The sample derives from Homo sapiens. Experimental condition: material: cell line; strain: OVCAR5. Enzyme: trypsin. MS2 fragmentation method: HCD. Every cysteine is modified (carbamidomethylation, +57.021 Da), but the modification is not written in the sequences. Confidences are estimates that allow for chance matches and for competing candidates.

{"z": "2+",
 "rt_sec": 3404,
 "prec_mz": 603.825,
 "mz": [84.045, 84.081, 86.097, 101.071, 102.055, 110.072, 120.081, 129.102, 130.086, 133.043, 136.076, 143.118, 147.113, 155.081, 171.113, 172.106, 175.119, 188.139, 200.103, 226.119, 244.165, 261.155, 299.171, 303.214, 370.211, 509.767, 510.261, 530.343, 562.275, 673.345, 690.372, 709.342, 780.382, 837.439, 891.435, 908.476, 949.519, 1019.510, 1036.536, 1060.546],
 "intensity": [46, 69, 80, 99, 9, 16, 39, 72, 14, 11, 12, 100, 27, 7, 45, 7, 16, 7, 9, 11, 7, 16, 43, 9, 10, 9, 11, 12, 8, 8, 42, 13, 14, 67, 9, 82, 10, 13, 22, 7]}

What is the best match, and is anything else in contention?
GLQAFCNLRK
Assignment confidence: confident, 99%
Lower-ranked matches: none

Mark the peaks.
147.113: y1, 303.214: y2, 530.343: y4, 690.372: y5, 837.439: y6, 908.476: y7, 1036.536: y8, 171.113: b2, 299.171: b3, 370.211: b4, 1060.546: b9, 129.102: y1-H2O, 130.086: y1-NH3, 673.345: y5-NH3, 1019.510: y8-NH3, 510.261: y8-NH3(2+), 143.118: a2, 200.103: QA internal, 84.045: immonium Q-NH3, 84.081: immonium K-NH3, 86.097: immonium L/I, 101.071: immonium Q, 120.081: immonium F, 133.043: immonium C(cam)

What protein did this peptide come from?
Ras GTPase-activating protein 1 (RASA1, P20936), residues 571 to 580.